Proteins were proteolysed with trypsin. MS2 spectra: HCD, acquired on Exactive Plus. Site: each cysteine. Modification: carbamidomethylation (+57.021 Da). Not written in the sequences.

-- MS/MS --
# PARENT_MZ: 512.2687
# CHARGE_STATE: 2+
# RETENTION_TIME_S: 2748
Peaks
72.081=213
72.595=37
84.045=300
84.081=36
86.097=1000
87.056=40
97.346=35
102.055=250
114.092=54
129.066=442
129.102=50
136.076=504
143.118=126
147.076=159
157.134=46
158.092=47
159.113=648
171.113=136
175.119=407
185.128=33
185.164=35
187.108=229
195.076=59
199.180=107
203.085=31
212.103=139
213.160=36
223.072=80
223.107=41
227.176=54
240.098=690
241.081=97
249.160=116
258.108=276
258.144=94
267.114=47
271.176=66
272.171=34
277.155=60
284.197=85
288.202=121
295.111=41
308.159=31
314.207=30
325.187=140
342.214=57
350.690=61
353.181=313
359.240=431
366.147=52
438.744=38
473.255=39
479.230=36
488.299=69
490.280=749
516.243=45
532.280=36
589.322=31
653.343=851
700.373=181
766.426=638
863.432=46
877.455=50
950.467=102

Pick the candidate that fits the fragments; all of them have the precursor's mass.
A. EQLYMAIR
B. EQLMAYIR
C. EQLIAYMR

Option: A; peptide: EQLYMAIR. Count the b and y ions that match: 7 for A, 5 for B and 4 for C.

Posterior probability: 0.99
Matched peaks: 86.097 = imm. L/I; 653.343 = y5; 490.280 = y4; 240.098 = b2-H2O; 766.426 = y6; 136.076 = imm. Y; 359.240 = y3; 175.119 = y1; 353.181 = b3-H2O; 84.045 = imm. E-H2O; 258.108 = b2; 102.055 = a1; 288.202 = y2; 249.160 = int. LY-CO; 241.081 = b2-NH3; 271.176 = y2-NH3; 277.155 = int. LY; 342.214 = y3-NH3; 366.147 = int. YMA; 877.455 = y7-NH3; 267.114 = int. YM-CO; 158.092 = y1-NH3; 157.134 = int. AI-CO; 516.243 = b4-H2O; 295.111 = int. YM; 473.255 = y4-NH3; 479.230 = int. LYMA; 185.128 = int. AI; 203.085 = int. MA
Likely interfering peptide: SVAVLLSYPDKNAR, 3+, precursor 511.62. Ions: 187.108 = b2; 258.144 = b3; 700.373 = y6; 863.432 = y7; 950.467 = y8